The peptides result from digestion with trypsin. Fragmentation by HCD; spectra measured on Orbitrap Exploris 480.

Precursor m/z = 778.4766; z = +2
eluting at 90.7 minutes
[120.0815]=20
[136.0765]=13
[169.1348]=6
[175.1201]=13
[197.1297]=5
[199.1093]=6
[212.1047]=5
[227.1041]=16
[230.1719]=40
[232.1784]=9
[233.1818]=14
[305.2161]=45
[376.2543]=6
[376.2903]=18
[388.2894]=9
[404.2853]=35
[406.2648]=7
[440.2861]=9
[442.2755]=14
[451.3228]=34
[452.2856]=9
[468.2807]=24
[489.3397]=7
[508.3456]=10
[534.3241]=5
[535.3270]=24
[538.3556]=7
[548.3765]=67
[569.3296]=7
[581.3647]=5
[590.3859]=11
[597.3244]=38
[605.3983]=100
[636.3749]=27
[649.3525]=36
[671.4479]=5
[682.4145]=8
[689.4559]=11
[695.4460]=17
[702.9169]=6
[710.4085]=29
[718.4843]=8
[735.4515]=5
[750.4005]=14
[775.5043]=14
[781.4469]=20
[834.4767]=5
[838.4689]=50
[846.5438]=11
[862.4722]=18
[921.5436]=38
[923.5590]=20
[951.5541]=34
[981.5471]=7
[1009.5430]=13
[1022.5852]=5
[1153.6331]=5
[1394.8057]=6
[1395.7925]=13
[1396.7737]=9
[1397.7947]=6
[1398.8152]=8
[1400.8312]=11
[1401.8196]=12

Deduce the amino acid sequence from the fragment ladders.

The precursor has m/z 778.4766 and charge 2+, which gives a neutral mass of 1554.939 Da.

The y ladder begins at 19.018 (water plus a proton) and is read from the C-terminus:
y1 451.3228: +432.3050 = K(+304.21)
y2 508.3456: +57.0228 = G
y3 605.3983: +97.0527 = P
y4 718.4843: +113.0860 = L/I
y5 775.5043: +57.0200 = G
y6 846.5438: +71.0395 = A
Step from the last y ion to MH+: 709.40 = a stretch that the mass alone does not identify

b ladder, read from the N-terminal end, beginning with a proton (1.007):
b1 468.2807: +467.2734 = Y with the terminal +304.21
b2 597.3244: +129.0437 = E
b3 710.4085: +113.0841 = L/I
b4 781.4469: +71.0384 = A
b5 838.4689: +57.0220 = G
b6 951.5541: +113.0852 = L/I
Gap from the last b ion to MH+ - H2O: 586.38 = a stretch that the mass alone does not identify

The sequence assigned to this spectrum is [TMTpro]-YELAGLPGK[TMTpro], and its computed mass is 1554.927 Da. These steps cannot tell L from I.

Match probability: 0.99
Fragment matches: y3 = 605.3983, b5 = 838.4689, cleaved tag = 305.2161, b2 = 597.3244, y1 = 451.3228, b6 = 951.5541, b3 = 710.4085, b1 = 468.2807, b4 = 781.4469, a6 = 923.5590, y5 = 775.5043, Imm-Y = 136.0765, y6 = 846.5438, y2 = 508.3456, a1 = 440.2861, y4 = 718.4843, a3 = 682.4145, a2 = 569.3296